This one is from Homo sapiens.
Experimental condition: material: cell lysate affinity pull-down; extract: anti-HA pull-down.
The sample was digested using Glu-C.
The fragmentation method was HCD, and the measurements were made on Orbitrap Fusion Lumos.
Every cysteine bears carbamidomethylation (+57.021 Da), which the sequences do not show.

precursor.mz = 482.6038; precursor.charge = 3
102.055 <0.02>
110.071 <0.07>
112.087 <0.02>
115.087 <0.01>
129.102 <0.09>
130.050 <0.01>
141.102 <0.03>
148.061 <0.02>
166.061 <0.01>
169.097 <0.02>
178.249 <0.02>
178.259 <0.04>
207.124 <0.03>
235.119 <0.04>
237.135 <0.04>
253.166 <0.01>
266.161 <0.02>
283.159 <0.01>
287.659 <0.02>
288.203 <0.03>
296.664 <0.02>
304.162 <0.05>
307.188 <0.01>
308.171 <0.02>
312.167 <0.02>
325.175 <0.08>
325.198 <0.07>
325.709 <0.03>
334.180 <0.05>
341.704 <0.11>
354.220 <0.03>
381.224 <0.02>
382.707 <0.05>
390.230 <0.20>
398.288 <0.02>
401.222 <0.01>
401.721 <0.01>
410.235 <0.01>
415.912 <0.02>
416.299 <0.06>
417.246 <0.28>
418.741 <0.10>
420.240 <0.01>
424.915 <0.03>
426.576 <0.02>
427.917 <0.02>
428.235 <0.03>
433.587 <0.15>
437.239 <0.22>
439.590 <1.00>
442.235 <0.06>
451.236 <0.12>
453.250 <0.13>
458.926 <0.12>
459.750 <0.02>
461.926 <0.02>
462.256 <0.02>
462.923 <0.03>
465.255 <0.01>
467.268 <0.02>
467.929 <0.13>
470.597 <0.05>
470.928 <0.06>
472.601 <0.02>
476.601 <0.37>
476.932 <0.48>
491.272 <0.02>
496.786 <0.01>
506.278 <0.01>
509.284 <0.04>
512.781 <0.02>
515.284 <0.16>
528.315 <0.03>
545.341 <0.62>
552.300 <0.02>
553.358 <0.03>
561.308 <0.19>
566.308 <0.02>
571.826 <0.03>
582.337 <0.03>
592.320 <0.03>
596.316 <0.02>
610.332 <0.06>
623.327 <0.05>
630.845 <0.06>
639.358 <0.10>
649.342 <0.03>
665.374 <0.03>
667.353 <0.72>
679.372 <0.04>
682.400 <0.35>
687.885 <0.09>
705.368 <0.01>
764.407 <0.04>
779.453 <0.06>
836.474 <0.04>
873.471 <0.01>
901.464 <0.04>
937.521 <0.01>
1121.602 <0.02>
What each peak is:
102.055,imm E
110.071,imm H
112.087,imm R-NH3
130.050,y1-H2O
141.102,a2
148.061,y1
169.097,b2
207.124,int. PH-CO
235.119,int. PH
266.161,int. HK
296.664,b6-H2O++
304.162,y2
307.188,b3-H2O
308.171,b3-NH3
325.175,b7-H2O++
325.198,b3
334.180,b7++
341.704,y5++
381.224,y6-H2O++
382.707,b8++
390.230,y6++
398.288,int. KLR
417.246,y3
418.741,y7++
426.576,y11+++
442.235,b9-H2O++
451.236,b9++
458.926,y12+++
476.601,parent-H2O+++
476.932,parent-NH3+++
491.272,b5-H2O
506.278,b10-H2O++
509.284,b5
512.781,y9++
515.284,b10++
528.315,y4-NH3
545.341,y4
552.300,y10-H2O++
561.308,y10++
571.826,b11++
582.337,a6
592.320,b6-H2O
596.316,int. PRPSTG
610.332,b6
630.845,y11-NH3++
639.358,y11++
649.342,b7-H2O
665.374,y5-NH3
667.353,b7
679.372,y12-NH3++
682.400,y5
687.885,y12++
764.407,b8
779.453,y6
836.474,y7
873.471,a9
901.464,b9
937.521,y8
1121.602,y10
Candidate: APRPSTGPHKLRE
Assignment confidence: almost certain, 99%
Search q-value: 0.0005 | Measured neutral mass: 1444.790 Da | Cleavage: one end was not made by the enzyme | Order taken from the database: none